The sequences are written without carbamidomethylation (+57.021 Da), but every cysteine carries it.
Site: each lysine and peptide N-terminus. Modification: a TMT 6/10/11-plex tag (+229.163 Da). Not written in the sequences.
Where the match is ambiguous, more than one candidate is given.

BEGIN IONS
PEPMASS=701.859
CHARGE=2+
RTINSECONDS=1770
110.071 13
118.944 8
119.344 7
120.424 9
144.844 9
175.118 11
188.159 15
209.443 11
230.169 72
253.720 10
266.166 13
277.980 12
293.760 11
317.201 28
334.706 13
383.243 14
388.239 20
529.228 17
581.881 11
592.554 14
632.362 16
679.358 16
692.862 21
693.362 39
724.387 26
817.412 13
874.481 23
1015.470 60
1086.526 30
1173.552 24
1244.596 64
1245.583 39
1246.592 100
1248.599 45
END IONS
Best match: SAPFIECHGR
Confidence: 98%
Modified residues: only the fixed ones
Elemental formula: C58[13C]4H96N17[15N]O17S
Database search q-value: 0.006
Neutral mass: 1401.703 Da
Order not shown by the fragments: P3-F4, I5-E6, C7-G9
Peaks accounted for: 110.071 imm. H | 175.118 y1 | 230.169 tag ion | 317.201 b1 | 388.239 b2 | 529.228 y4 | 632.362 b4 | 692.862 p-H2O^2 | 874.481 b6 | 1015.470 y8 | 1086.526 y9

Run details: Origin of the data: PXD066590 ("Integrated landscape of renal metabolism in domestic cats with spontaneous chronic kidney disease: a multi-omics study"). Material from Felis catus was analysed. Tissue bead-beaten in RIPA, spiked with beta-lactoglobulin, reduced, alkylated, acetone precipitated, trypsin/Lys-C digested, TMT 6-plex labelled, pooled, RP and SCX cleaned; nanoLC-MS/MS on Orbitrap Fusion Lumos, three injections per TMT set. The sample: material: kidney cortex. Digestion was done with trypsin. MS used: Orbitrap Fusion Lumos.